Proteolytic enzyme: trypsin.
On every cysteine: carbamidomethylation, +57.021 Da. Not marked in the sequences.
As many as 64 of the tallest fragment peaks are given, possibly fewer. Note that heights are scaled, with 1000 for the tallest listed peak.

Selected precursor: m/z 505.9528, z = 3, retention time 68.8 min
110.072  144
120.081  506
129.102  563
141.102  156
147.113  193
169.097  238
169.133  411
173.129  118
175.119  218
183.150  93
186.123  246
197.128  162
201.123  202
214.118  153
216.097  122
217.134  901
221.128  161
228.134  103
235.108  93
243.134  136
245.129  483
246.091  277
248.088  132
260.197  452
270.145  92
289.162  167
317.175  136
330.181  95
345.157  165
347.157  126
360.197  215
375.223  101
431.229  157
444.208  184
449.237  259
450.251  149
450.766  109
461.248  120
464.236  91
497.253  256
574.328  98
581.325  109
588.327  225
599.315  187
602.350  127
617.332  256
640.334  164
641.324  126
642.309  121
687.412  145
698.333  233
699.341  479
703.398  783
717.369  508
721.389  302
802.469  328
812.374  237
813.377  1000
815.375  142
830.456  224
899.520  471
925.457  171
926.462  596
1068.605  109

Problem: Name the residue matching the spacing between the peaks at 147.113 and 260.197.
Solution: The spacing comes out at 113.084. That corresponds to leucine or isoleucine (L/I), residue mass 113.084.

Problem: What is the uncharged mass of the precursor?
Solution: 1514.837 Da, calculated as (m/z − 1.00728) × 3.

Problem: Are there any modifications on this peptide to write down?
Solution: No.

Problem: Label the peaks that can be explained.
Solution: y1+ 147.113; y2+ 260.197; y3+ 375.223; y5+ 602.350; y6+ 703.398; y7+ 802.469; y8+ 899.520; b2+ 201.123; b4+ 449.237; b6+ 617.332; y1-H2O+ 129.102; b3-H2O+ 330.181; b4-H2O+ 431.229; b6-H2O+ 599.315; a2+ 173.129; TPA internal 270.145; TNLD internal 444.208; PVTNLD internal 640.334; immonium F 120.081

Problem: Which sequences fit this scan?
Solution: ISFTPAPVTNLDLK
Posterior probability: 99%

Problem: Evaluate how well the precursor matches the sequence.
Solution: Taking 505.9521 as the calculated m/z, the error equals +1.4 ppm.

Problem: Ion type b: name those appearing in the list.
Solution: b2, b4 and b6.

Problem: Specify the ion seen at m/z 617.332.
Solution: m/z 617.332 represents b6+, namely the first 6 residues (ISFTPA), charge 1+.

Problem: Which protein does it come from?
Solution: Cellular morphogenesis protein (SMACR_00426, A0A8S8ZSJ4), residues 36 to 49.